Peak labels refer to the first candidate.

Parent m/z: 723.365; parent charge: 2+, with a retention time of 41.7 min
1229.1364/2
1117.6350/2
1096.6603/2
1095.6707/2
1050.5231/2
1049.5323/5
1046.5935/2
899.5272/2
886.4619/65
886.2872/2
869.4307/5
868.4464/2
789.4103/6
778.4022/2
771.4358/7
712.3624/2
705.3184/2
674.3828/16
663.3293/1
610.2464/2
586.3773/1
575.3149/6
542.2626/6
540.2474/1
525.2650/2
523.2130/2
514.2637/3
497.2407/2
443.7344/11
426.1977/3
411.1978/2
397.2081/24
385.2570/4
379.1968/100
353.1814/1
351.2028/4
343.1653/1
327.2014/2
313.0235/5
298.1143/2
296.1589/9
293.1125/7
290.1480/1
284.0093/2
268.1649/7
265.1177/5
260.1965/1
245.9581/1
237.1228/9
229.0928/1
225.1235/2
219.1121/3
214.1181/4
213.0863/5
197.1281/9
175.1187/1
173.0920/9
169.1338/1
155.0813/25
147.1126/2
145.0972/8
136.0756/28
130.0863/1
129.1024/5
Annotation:
147.11  y1 +K
260.20  y2 +I
575.31  y5 +NNS
674.38  y6 +V
789.41  y7 +D
886.46  y8 +P
443.73  y8++
1049.53  y9 +Y
525.27  y9++
225.12  b2 +(pyro)-QL
296.16  b3 +A
397.21  b4 +T
129.10  y1-H2O
130.09  y1-NH3
868.45  y8-H2O
869.43  y8-NH3
379.20  b4-H2O
542.26  b5-H2O
197.13  a2
268.16  a3
145.10  internal-AT-CO
155.08  internal-AT-H2O
173.09  internal-AT
213.09  internal-PD
214.12  internal-VN
229.09  internal-NN
237.12  internal-TY-CO
265.12  internal-TY
426.20  internal-PDVN
136.08  immonium Y
Top candidate: (pyro)-QLATYPDVNNSIK
Conf.: firm
Modifications: cyclisation to pyroglutamate on the N-terminus
Molecular formula: C64H100N16O22
Matched intensity: 83%
Species: Homo sapiens

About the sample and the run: Derived from Homo sapiens. Fragment ions were generated by HCD.